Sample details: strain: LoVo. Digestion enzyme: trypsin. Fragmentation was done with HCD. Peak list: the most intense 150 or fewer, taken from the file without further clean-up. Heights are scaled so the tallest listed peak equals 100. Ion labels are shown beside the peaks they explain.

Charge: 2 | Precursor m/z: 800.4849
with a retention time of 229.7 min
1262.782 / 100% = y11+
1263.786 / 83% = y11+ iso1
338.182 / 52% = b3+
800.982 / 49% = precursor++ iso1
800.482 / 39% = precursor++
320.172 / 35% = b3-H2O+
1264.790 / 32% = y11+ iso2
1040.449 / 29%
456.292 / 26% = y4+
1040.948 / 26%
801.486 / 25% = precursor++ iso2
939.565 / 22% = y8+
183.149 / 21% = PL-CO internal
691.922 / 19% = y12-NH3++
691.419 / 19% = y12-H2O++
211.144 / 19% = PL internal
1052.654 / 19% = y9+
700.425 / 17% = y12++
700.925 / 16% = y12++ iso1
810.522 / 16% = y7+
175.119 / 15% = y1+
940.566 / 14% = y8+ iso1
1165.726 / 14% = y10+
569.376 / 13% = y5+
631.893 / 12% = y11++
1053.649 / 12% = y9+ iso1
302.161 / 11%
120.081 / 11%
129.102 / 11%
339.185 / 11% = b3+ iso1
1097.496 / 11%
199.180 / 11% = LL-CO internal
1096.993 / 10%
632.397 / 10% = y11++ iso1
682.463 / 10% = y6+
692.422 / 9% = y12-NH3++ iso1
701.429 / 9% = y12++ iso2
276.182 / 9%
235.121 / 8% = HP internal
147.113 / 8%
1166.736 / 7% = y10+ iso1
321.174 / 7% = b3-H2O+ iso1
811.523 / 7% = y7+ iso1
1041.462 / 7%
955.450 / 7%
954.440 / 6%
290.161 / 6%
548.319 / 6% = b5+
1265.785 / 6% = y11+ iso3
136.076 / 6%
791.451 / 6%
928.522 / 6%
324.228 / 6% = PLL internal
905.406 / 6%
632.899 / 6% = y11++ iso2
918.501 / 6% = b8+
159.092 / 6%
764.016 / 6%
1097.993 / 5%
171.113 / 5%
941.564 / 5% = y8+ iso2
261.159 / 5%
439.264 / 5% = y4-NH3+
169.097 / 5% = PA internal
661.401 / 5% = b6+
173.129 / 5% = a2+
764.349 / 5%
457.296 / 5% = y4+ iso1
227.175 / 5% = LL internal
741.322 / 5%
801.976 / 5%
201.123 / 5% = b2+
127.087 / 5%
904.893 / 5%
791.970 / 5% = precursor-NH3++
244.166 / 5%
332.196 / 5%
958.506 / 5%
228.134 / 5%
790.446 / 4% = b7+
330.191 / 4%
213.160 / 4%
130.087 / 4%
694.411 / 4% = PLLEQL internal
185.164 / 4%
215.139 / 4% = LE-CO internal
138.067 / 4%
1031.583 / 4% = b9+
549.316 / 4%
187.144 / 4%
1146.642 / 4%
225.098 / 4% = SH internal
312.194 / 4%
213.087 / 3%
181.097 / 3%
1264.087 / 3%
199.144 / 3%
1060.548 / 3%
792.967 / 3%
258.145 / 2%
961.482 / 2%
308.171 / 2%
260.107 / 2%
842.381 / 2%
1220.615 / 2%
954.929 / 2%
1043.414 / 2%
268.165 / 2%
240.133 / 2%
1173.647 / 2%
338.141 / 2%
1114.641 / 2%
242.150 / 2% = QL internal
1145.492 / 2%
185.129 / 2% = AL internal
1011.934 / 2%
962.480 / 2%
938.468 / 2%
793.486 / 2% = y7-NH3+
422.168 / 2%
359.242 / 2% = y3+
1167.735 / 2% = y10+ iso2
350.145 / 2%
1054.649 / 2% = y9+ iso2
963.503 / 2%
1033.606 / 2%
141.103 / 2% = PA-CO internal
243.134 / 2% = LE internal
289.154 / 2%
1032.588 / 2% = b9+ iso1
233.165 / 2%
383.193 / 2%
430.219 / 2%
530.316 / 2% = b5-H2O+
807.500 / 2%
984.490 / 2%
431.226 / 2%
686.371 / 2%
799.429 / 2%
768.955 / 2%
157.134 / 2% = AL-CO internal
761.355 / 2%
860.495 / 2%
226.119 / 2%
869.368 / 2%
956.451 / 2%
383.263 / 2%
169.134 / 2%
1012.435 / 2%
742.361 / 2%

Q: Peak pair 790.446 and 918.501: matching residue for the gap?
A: The step is 128.055; glutamine (Q) has residue mass 128.059 and matches it.

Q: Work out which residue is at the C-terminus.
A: R, that is, arginine.

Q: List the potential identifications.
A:
1) LSHPLLEQLLPALR (prob. 0.99)

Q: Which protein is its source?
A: Condensin-2 complex subunit G2 (NCAPG2, Q86XI2), residues 452 to 465.